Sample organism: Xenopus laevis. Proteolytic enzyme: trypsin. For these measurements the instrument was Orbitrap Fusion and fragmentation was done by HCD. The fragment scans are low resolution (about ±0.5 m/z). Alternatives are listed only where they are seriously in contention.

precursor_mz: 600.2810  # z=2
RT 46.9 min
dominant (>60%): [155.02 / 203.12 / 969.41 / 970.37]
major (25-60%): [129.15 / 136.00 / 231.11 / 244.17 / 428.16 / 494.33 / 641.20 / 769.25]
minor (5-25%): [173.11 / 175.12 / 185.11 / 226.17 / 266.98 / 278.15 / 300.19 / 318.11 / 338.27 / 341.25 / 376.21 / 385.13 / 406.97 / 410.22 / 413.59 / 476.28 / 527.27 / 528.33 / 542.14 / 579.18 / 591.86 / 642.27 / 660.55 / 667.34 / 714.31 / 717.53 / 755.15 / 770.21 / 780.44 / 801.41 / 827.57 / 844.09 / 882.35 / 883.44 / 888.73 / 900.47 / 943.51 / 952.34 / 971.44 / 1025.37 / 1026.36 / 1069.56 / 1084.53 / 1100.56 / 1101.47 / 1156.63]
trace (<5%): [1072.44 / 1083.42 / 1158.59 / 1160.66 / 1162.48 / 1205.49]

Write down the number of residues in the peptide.
10 residues.

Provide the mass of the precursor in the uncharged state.
Evaluating 2 × (m/z − 1.00728) gives 1198.547 Da.

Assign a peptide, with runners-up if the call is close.
VMSLQFSECR, probability 99%

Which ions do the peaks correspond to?
175.12 y1 +R, 278.15 y2 +C, 641.20 y5 +FSE, 769.25 y6 +Q, 385.13 y6++, 882.35 y7 +L, 969.41 y8 +S, 1100.56 y9 +M, 231.11 b2 +VM, 318.11 b3 +S, 1025.37 b9, 952.34 y8-NH3, 1083.42 y9-NH3, 300.19 b3-H2O, 203.12 a2, 642.27 y5 isotope, 770.21 y6 isotope, 970.37 y8 isotope, 1026.36 b9 isotope, 1101.47 y9 isotope

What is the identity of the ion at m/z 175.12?
mz=175.12; ion=y1; description=the last residue (R), charge 1+